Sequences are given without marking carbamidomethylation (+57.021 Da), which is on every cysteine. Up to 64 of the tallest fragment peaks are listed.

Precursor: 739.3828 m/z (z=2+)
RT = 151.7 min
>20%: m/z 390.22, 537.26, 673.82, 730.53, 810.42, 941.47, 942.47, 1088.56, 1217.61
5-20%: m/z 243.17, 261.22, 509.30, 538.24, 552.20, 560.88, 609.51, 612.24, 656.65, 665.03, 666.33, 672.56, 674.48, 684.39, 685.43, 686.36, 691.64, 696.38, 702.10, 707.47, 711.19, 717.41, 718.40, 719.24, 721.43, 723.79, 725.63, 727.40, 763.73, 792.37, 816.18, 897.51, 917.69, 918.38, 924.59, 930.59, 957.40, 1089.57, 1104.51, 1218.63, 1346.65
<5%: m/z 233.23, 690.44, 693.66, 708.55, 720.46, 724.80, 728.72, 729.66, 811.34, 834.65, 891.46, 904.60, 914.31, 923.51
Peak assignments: [(233.23, "a2"), (261.22, "y2 or b2"), (390.22, "b3"), (509.30, "a4"), (537.26, "b4"), (538.24, "b4+i"), (686.36, "y6"), (717.41, "b6-H2O"), (718.40, "b6-H2O+i"), (730.53, "prec-H2O^2"), (792.37, "b7"), (923.51, "y9-H2O"), (941.47, "y9"), (942.47, "y9+i"), (1088.56, "y10"), (1089.57, "y10+i"), (1104.51, "b10"), (1217.61, "y11 or b11"), (1346.65, "b12")]
ID: FLEFPTGPSQLEL, 98%
Modifications: none
Chemical formula: C70H104N14O21
Calculated monoisotopic mass: 1476.7500 Da
Error: +0.7 ppm
Protein match: Endoglin (ENG, P17813)
Location: 68-80
Protein's organism: Homo sapiens
Residues the ladder does not order: F1-E3, P5-G7, P8-Q10, L11-E12

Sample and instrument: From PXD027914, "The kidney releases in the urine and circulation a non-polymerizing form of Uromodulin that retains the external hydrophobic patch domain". Species: Homo sapiens. Sample details: method: Orbitrap Fusion Lumos, chymotrypsin digest, CID. Proteolytic enzyme: chymotrypsin. Fragmentation type: CID. Low-resolution MS/MS; allow 0.5 m/z on fragment masses.